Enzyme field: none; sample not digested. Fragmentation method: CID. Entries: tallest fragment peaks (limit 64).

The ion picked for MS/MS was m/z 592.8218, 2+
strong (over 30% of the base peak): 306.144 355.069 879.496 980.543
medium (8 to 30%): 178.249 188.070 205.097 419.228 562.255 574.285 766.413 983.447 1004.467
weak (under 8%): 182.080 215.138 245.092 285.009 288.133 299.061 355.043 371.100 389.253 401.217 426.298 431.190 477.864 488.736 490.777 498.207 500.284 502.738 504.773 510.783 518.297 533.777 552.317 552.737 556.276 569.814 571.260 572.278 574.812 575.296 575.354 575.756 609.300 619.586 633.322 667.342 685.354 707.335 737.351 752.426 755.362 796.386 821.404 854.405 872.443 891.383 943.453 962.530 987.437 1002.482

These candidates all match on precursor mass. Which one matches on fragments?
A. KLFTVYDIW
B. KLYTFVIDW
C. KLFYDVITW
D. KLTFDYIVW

C; KLFYDVITW.

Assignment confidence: 0.99
Matched peaks:
* 205.097 = y(1)+
* 306.144 = y(2)+
* 419.228 = y(3)+
* 518.297 = y(4)+
* 633.322 = y(5)+
* 796.386 = y(6)+
* 943.453 = y(7)+
* 389.253 = b(3)+
* 552.317 = b(4)+
* 667.342 = b(5)+
* 766.413 = b(6)+
* 879.496 = b(7)+
* 980.543 = b(8)+
* 490.777 = b(8)++
* 288.133 = y(2)-H2O+
* 401.217 = y(3)-H2O+
* 500.284 = y(4)-H2O+
* 962.530 = b(8)-H2O+
* 215.138 = int IT